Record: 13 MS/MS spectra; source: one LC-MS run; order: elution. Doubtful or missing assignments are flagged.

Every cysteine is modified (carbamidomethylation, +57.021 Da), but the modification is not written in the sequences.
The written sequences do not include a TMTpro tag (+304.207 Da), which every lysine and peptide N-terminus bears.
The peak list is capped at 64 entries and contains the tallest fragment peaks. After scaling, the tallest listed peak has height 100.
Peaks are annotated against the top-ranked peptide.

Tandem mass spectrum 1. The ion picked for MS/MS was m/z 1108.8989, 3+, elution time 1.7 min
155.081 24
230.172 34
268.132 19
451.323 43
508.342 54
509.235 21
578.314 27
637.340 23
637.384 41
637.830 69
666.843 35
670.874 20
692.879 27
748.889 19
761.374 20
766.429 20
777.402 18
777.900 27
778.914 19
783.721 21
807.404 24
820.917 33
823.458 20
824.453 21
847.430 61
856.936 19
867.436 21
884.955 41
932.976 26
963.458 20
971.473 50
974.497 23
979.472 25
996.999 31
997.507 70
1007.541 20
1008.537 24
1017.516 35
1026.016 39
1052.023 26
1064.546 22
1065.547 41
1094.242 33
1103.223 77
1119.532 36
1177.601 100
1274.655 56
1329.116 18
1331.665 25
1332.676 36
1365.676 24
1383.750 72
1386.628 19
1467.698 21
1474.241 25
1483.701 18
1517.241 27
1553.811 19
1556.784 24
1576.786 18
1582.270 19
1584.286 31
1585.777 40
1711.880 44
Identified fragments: -
Assignment: unknown

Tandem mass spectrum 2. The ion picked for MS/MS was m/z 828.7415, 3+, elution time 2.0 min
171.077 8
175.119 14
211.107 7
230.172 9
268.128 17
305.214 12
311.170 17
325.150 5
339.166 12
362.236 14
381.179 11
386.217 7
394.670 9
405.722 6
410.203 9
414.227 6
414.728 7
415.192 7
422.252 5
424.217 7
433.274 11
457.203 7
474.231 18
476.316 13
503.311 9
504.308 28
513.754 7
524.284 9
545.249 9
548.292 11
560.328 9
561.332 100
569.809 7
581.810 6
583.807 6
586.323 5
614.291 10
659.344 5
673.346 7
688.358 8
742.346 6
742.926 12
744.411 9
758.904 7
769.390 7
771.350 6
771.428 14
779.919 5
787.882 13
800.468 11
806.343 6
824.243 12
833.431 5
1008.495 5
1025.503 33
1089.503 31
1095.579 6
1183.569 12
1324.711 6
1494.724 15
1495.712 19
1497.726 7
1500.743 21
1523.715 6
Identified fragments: 561.332 is b4 | 1025.503 is y10-CH4SO | 1089.503 is y10 | 504.308 is b3 | 1495.712 is y16-CH4SO | 474.231 is y4 | 268.128 is internal GPP[+15.9949] | 175.119 is y1 | 362.236 is b1 | 771.428 is b6 | 476.316 is a3 | 1183.569 is y12-CH4SO | 305.214 is tag ion | 339.166 is internal AGPP[+15.9949] | 381.179 is internal P[+15.9949]GPP[+15.9949] | 433.274 is b2 | 614.291 is y6-CH4SO | 410.203 is internal PP[+15.9949]GAA | 545.249 is y10(2+) | 394.670 is y7-H2O(2+) | 457.203 is y4-NH3 | 742.346 is y7-CH4SO | 1095.579 is b10 | 806.343 is y7 | 771.350 is y16-H2O(2+) | 325.150 is internal GPP[+15.9949]G
Assignment: GAAGPP[+15.9949]GPP[+15.9949]GAAGTP[+15.9949]GLQGM[+15.9949]P[+15.9949]GER
Confidence in the match: 35%

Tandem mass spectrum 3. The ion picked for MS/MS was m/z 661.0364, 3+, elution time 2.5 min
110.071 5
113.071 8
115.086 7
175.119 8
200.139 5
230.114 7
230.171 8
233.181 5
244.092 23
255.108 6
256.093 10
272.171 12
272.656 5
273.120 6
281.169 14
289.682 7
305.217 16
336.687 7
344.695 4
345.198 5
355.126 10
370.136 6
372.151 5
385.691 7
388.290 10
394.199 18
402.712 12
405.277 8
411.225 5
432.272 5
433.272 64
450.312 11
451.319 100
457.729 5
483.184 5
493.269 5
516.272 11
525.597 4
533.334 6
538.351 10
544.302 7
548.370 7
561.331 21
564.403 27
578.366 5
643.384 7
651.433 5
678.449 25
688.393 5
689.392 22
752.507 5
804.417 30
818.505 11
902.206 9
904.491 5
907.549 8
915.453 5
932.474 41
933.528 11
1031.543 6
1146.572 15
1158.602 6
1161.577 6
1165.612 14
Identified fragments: 451.319 is y1 | 433.272 is b1 | 932.474 is b5 | 804.417 is b4 | 564.403 is y2 | 244.092 is internal QD | 689.392 is b3 | 561.331 is b2 | 305.217 is tag ion | 1146.572 is b7 | 933.528 is y5-NH3 | 818.505 is y4-NH3 | 405.277 is a1 | 544.302 is b2-NH3 | 1031.543 is b6 | 533.334 is a2 | 372.151 is internal QQD | 915.453 is b5-NH3
Assignment: QQQDQVDRN[+0.9840]IK
Confidence in the match: 90%
Chemical formula: C71[13C]14H143N21[15N]4O28
Calculated monoisotopic mass: 1980.0885 Da
Backbone bonds with an ion: 9 of 10

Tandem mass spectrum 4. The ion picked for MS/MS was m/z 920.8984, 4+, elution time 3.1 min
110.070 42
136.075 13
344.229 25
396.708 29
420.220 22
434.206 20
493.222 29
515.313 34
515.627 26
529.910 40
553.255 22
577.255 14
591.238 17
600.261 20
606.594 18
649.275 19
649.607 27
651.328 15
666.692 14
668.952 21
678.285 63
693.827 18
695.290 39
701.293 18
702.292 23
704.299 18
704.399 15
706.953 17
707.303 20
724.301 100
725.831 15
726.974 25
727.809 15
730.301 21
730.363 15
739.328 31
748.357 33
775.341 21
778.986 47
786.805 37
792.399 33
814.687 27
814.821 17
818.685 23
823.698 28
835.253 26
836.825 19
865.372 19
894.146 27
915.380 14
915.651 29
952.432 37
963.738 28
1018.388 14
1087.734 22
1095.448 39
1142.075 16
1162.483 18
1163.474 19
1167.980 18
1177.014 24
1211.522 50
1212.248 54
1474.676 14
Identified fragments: 678.285 is b15(3+) | 1211.522 is y11 | 110.070 is immonium H | 1095.448 is b17-NH3(2+) | 952.432 is y9 | 792.399 is y8 | 739.328 is b10(2+) | 396.708 is y8(2+) | 823.698 is b19(3+) | 649.607 is b14(3+)+i | 420.220 is y4 | 707.303 is b16(3+) | 865.372 is b12(2+) | 649.275 is b14(3+) | 577.255 is b12(3+) | 136.075 is immonium Y
Assignment: DRPCQNGGQCHDSESSSYVCVCPAGFTGSR with an M+1 precursor
Confidence in the match: 75%

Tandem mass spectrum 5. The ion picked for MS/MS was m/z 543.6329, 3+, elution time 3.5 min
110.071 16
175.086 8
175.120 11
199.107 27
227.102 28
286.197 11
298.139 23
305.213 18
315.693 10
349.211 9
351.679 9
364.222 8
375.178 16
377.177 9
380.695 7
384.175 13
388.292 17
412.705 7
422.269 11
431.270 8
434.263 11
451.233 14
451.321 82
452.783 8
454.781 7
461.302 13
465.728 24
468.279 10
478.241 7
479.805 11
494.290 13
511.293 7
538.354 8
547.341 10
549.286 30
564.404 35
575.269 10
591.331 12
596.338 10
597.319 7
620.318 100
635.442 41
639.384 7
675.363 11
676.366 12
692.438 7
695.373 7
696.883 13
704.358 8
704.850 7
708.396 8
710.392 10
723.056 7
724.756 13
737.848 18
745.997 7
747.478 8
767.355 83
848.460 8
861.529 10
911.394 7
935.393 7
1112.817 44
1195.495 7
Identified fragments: 620.318 is b3 | 767.355 is b4 | 451.321 is y1 | 635.442 is y3 | 564.404 is y2 | 549.286 is b2 | 298.139 is internal PEA | 305.213 is tag ion | 434.263 is b1 | 422.269 is y5-H2O(2+) | 861.529 is y5 | 431.270 is y5(2+)
Assignment: EDAM[+15.9949]PEALK with an M+1 precursor
Confidence in the match: 99%
Chemical formula: C58[13C]14H120N12[15N]4O23S
Calculated monoisotopic mass: 1626.8784 Da
Backbone bonds with an ion: 7 of 8

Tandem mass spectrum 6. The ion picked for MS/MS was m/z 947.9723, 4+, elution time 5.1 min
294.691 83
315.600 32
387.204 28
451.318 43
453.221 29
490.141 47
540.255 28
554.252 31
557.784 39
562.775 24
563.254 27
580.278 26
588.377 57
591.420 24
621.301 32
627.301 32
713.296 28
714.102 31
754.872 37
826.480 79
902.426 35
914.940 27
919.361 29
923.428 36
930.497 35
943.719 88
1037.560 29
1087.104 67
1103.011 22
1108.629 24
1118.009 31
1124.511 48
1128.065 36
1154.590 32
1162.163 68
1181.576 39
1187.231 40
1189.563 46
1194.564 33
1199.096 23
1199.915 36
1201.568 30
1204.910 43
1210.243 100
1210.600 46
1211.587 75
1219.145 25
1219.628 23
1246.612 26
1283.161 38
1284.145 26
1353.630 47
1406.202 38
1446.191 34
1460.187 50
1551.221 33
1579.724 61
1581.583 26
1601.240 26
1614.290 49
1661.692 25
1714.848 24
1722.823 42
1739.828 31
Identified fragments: 294.691 is y2(2+) | 588.377 is y2 | 1460.187 is b27-NH3(2+) | 1124.511 is b9 | 1189.563 is b20-H2O(2+) | 451.318 is y1 | 1283.161 is y21(2+) | 923.428 is b6 | 1037.560 is y6
Assignment: EESSGEGSGVEILANRPYTDGPGGSGQYTHK with an M+1 precursor
Confidence in the match: 60%

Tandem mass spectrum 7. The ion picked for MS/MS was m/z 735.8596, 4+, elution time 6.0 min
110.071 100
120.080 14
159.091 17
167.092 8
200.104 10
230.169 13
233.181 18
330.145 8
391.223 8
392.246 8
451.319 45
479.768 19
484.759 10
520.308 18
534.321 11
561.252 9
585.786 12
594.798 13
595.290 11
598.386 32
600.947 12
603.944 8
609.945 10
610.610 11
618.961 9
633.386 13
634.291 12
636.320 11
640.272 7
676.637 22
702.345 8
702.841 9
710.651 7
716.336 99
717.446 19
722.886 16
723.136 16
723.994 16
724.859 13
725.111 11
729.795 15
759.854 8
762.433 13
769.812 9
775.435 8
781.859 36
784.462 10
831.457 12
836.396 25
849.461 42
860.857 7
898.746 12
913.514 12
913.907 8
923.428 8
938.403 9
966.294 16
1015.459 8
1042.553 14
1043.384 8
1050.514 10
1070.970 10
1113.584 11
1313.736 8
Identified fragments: 110.071 is immonium H | 716.336 is b10(2+) | 451.319 is y1 | 849.461 is b5 | 781.859 is b11(2+) | 598.386 is y2 | 676.637 is b15(3+) | 520.308 is b2 | 159.091 is immonium W | 120.080 is immonium F | 1042.553 is y5 | 594.798 is b8(2+) | 762.433 is b4 | 633.386 is b3 | 831.457 is b5-H2O | 585.786 is b8-H2O(2+) | 913.514 is y4 | 1113.584 is y6 | 200.104 is internal QA | 784.462 is y3 | 609.945 is b13(3+) | 484.759 is b6-H2O(2+) | 392.246 is b1
Assignment: SQLESHSDQN[+0.9840]MHQAEEWFK
Confidence in the match: 80%
Lower-ranked matches: SQLESHSDQ[+0.9840]NMHQAEEWFK - 15%

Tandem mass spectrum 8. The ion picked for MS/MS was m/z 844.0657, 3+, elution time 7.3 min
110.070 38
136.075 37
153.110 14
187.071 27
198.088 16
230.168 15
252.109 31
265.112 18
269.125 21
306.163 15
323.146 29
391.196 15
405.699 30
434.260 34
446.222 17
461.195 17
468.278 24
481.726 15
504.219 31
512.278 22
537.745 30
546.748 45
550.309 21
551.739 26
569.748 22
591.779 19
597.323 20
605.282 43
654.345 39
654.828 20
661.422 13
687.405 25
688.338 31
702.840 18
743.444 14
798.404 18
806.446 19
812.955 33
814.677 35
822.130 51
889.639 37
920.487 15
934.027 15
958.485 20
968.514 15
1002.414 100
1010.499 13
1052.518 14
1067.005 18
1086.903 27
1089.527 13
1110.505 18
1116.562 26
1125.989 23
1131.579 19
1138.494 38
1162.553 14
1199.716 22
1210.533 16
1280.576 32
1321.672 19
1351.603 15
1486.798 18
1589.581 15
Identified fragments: 654.345 is b3 | 110.070 is immonium H | 1138.494 is b9 | 136.075 is immonium Y | 1280.576 is b11 | 688.338 is y6 | 504.219 is y4 | 323.146 is internal ANH | 468.278 is b1 | 597.323 is b2 | 1321.672 is y12 | 1110.505 is a9 | 798.404 is b5 | 1351.603 is b12 | 1162.553 is y10-NH3
Assignment: YEGSGED[-18.0106]GGAAAQSLYIANHAY
Confidence in the match: 20%
Lower-ranked matches: YEGSGE[-18.0106]DGGAAAQSLYIANHAY - 15%

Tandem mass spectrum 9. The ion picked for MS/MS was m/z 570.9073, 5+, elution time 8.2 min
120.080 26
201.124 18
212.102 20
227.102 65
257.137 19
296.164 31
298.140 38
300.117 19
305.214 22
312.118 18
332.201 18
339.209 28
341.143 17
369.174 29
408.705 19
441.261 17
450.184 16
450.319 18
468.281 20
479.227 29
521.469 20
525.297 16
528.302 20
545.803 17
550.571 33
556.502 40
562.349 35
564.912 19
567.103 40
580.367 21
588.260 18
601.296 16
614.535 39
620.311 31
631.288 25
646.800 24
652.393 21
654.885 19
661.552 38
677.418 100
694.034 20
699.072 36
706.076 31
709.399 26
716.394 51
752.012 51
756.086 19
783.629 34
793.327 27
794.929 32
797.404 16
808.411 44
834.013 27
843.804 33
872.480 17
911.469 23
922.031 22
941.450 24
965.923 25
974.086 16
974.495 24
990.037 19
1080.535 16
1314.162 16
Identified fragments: 677.418 is y3 | 808.411 is b5 | 567.103 is precursor-H2O(5+) | 562.349 is y2-H2O | 339.209 is y3(2+) | 974.495 is b7-H2O | 305.214 is tag ion | 580.367 is y2 | 468.281 is b1 | 872.480 is y14-NH3(2+) | 525.297 is b2
Assignment: YGPGEPSPVSETVVTPEAAPEK with an M+1 precursor
Confidence in the match: 50%

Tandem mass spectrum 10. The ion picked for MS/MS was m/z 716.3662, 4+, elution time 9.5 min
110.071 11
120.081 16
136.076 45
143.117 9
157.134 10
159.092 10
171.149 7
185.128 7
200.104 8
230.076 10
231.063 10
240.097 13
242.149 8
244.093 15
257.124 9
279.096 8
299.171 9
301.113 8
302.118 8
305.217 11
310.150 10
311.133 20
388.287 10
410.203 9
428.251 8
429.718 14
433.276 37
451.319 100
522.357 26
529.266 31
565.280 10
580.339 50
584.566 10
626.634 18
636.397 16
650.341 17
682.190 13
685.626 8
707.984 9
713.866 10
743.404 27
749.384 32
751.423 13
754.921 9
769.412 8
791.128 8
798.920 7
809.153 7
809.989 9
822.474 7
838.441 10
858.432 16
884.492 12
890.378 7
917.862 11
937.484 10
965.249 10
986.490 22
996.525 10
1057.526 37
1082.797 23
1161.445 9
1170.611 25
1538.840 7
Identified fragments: 451.319 is y1 | 580.339 is b2 | 136.076 is immonium Y | 433.276 is b1 | 1057.526 is b6 | 743.404 is b3 | 522.357 is y2 | 1170.611 is b7 | 986.490 is b5 | 636.397 is y3 | 120.081 is immonium F | 858.432 is b4 | 244.093 is internal DQ | 751.423 is y4 | 305.217 is tag ion | 937.484 is y6 | 230.076 is internal N[+0.9840]N | 157.134 is internal AL-CO | 231.063 is internal DD | 299.171 is internal QAV | 257.124 is internal QQ | 200.104 is internal QA | 242.149 is internal LQ | 279.096 is internal YD | 301.113 is internal AN[+0.9840]N | 822.474 is y5 | 185.128 is internal AL
Assignment: QFYDQALQQAVVDDDAN[+0.9840]NAK
Confidence in the match: 95%
Chemical formula: C112[13C]14H194N28[15N]4O43
Calculated monoisotopic mass: 2861.4329 Da
Backbone bonds with an ion: 13 of 19

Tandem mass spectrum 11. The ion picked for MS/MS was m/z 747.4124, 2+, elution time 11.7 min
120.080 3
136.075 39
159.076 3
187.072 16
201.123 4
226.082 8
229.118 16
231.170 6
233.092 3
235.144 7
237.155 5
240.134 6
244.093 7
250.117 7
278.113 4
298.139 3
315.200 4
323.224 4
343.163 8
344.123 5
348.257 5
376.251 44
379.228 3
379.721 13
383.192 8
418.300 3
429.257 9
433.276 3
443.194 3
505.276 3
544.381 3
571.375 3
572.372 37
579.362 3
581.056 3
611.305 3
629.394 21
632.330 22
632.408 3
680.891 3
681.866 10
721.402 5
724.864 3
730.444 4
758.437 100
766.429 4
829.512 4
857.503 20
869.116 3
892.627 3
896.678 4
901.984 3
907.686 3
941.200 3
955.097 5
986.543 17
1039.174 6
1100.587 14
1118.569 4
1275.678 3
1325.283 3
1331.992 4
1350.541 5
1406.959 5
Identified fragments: 758.437 is b5 | 376.251 is b1 | 136.075 is immonium Y | 572.372 is b3 | 629.394 is b4 | 857.503 is b6 | 986.543 is b7 | 229.118 is internal EV | 187.072 is internal GE | 1100.587 is b8 | 226.082 is internal EN-H2O | 383.192 is internal PVGE | 343.163 is internal VEN | 244.093 is internal EN | 250.117 is internal NY-CO | 231.170 is y2 | 348.257 is a1 | 1118.569 is y10 | 201.123 is internal EV-CO | 278.113 is internal NY | 829.512 is a6 | 730.444 is a5 | 611.305 is internal PVGEVE | 159.076 is internal GE-CO | 544.381 is a3
Assignment: APVGEVENYVI
Confidence in the match: 99%
Chemical formula: C62[13C]7H109N13[15N]2O21
Calculated monoisotopic mass: 1492.8098 Da
Backbone bonds with an ion: 8 of 10
Termini: one end was not made by the enzyme

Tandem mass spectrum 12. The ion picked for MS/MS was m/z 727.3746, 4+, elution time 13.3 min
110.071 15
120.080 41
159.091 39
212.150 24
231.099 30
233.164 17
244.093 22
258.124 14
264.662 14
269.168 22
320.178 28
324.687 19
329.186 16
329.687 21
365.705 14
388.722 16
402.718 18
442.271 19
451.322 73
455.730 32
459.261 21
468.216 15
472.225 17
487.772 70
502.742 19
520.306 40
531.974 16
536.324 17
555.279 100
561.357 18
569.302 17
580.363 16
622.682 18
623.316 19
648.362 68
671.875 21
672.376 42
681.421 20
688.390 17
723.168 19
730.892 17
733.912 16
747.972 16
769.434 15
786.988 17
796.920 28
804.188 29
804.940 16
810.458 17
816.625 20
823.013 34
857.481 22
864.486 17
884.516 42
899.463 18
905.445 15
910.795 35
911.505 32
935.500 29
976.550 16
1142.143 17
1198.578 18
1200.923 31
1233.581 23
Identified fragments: 451.322 is y1 | 648.362 is b3 | 120.080 is immonium F | 520.306 is b2 | 159.091 is immonium W | 911.505 is y5 | 796.920 is y11-H2O(2+) | 681.421 is y3 | 810.458 is y4 | 580.363 is y2
Assignment: SQQFDQAADAELSWITETEK with an M+1 precursor
Confidence in the match: 90%
Chemical formula: C115[13C]14H199N27[15N]4O44
Calculated monoisotopic mass: 2904.4638 Da
Backbone bonds with an ion: 7 of 19

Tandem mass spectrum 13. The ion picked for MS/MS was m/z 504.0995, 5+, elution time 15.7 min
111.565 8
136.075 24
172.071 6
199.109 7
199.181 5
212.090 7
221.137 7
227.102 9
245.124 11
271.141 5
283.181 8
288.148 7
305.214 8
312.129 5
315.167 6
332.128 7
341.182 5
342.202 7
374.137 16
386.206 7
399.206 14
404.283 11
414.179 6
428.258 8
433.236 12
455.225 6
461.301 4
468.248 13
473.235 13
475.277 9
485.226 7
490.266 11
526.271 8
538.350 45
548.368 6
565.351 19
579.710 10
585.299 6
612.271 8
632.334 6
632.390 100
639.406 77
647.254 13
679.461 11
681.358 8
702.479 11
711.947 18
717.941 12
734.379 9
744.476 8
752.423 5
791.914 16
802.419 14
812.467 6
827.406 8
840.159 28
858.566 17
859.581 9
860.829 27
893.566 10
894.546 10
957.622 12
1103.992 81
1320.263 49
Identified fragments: 632.390 is b3 | 639.406 is y3 | 538.350 is y2 | 136.075 is immonium Y | 858.566 is b5 | 957.622 is b6 | 404.283 is b1 | 305.214 is tag ion | 386.206 is internal INSA | 342.202 is internal LDL | 315.167 is internal SIN | 271.141 is internal VNG
Assignment: VLDLIVNGISINSAYTSK with an M+1 precursor
Confidence in the match: 70%

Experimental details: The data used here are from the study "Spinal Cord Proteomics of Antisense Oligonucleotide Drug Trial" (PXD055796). Species of origin: Homo sapiens. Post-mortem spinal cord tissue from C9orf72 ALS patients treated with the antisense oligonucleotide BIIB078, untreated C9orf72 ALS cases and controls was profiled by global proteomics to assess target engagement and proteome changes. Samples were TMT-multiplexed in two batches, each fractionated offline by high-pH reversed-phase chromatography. The sample: run type: fraction series; material: spinal cord tissue; extract: high-pH reversed-phase peptide fraction; fraction: 56. The protease used was trypsin. Mass spectrometer Orbitrap Astral, fragmentation HCD.